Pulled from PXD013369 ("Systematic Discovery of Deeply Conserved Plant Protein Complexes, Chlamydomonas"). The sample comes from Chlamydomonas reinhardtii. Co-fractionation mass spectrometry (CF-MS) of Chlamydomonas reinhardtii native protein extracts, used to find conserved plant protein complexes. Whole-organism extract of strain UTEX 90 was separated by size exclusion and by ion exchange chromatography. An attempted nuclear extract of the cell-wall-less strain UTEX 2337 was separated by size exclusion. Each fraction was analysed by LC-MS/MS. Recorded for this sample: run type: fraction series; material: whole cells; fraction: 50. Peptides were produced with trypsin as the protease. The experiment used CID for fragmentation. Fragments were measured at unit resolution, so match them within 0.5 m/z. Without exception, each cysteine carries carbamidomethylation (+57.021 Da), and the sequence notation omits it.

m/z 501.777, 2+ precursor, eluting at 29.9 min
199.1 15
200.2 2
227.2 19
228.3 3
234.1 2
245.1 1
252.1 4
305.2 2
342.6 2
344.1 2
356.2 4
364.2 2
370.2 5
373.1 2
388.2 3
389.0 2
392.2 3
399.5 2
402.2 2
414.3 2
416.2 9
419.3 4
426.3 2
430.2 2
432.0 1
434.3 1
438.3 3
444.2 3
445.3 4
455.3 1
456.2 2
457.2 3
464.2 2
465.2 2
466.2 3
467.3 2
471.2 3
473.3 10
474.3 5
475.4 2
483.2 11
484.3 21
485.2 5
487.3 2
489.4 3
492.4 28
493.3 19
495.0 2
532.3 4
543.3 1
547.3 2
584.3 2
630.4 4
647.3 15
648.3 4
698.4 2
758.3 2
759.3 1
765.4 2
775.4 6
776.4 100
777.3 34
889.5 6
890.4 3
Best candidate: LLEDLNASK
Confidence: 0.99
Could also be: n/a
Modifications: none; Formula: C43H75N11O16; Bond coverage: 5 of 8; Taxon: Chlamydomonas reinhardtii; Precursor neutral mass: 1001.539 Da; Order not fixed by the main ion series: N6-K9
Fragment ions:
  419.3 y_4
  532.3 y_5
  647.3 y_6
  776.4 y_7
  889.5 y_8
  445.3 y_8²⁺
  227.2 b_2
  356.2 b_3
  471.2 b_4
  584.3 b_5
  758.3 y_7-H2O
  199.1 a_2
  648.3 y_6 M+1
  777.3 y_7 M+1
  890.4 y_8 M+1